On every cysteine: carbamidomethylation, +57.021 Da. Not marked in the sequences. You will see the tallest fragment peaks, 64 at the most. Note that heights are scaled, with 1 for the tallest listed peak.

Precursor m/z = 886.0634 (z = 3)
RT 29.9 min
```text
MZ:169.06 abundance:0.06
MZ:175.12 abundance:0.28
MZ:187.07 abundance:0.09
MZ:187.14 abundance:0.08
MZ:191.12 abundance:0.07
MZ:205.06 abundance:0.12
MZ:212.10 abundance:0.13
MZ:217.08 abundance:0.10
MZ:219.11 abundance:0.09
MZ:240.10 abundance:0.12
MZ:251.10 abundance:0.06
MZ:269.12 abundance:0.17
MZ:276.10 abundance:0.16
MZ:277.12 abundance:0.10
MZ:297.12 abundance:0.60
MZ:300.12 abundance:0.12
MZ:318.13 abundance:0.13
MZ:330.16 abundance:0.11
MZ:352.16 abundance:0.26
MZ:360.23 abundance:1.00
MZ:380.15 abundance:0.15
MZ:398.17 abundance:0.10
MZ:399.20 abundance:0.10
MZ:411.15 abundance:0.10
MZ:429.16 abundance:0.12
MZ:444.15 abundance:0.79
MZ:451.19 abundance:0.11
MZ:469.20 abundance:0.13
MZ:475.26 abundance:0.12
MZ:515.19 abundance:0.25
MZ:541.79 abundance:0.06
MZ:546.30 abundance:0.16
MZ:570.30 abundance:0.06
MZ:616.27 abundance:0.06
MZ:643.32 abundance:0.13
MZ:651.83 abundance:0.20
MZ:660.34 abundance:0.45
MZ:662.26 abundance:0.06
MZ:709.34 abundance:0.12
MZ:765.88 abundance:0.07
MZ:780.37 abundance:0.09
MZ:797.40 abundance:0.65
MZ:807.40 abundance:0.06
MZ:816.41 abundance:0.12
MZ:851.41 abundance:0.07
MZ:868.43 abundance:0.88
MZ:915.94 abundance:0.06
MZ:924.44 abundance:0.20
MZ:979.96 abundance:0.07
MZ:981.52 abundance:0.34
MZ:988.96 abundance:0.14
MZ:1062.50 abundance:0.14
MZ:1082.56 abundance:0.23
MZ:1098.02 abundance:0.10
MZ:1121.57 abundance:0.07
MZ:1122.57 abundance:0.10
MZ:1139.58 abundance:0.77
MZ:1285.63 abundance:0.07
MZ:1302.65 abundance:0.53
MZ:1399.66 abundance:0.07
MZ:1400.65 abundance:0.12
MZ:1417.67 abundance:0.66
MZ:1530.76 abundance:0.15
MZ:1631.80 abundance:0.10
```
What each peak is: 175.12: y1+, 360.23: y3+, 475.26: y4+, 546.30: y5+, 660.34: y6+, 797.40: y7+, 399.20: y7++, 868.43: y8+, 981.52: y9+, 1082.56: y10+, 541.79: y10++, 1139.58: y11+, 570.30: y11++, 1302.65: y12+, 651.83: y12++, 1417.67: y13+, 709.34: y13++, 1530.76: y14+, 765.88: y14++, 1631.80: y15+, 816.41: y15++, 924.44: y17++, 988.96: y18++, 1062.50: y19++, 1098.02: y20++, 187.07: b2+, 643.32: y6-NH3+, 780.37: y7-NH3+, 851.41: y8-NH3+, 1121.57: y11-H2O+, 1122.57: y11-NH3+, 1285.63: y12-NH3+, 1399.66: y13-H2O+, 1400.65: y13-NH3+, 807.40: y15-H2O++, 915.94: y17-NH3++, 979.96: y18-H2O++, 169.06: b2-H2O+, 240.10: b3-H2O+, 297.12: b4-H2O+, 398.17: b5-CH4SO+, 444.15: b5-H2O+, 469.20: b6-CH4SO+, 515.19: b6-H2O+, 616.27: b7-CH4SO+, 662.26: b7-H2O+, 191.12: internal-AF-CO, 205.06: internal-GM[Oxidation], 217.08: internal-ES, 219.11: internal-AF, 276.10: internal-AGM[Oxidation], 277.12: internal-FE, 300.12: internal-SET-H2O, 318.13: internal-SET, 330.16: internal-TID
First choice: EGAGM[Oxidation]AFESETIDYGTIAHNADGKR, confident
Modifications: oxidation on M5; Formula: C111H170N32O42S; Calculated mass: 2655.1871 Da; Matched intensity: 91%; Backbone bonds with an ion: 19 of 24; Protein match: DUF1573 domain-containing protein (Fjoh_1722, A5FJ62); Position in protein: 37-61; Precursor neutral mass: 2655.168 Da

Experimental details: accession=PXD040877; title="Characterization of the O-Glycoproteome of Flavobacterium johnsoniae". Origin (species): Flavobacterium johnsoniae UW101. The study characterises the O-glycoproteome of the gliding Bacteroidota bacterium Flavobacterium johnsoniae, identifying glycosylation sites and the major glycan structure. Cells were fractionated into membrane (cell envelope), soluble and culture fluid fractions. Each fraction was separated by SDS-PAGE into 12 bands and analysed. Conditions of this sample: strain: UW101; material: soluble fraction; extract: SDS-PAGE gel bands, trypsin digest. Protease used: trypsin. Instrument | Orbitrap Fusion Lumos.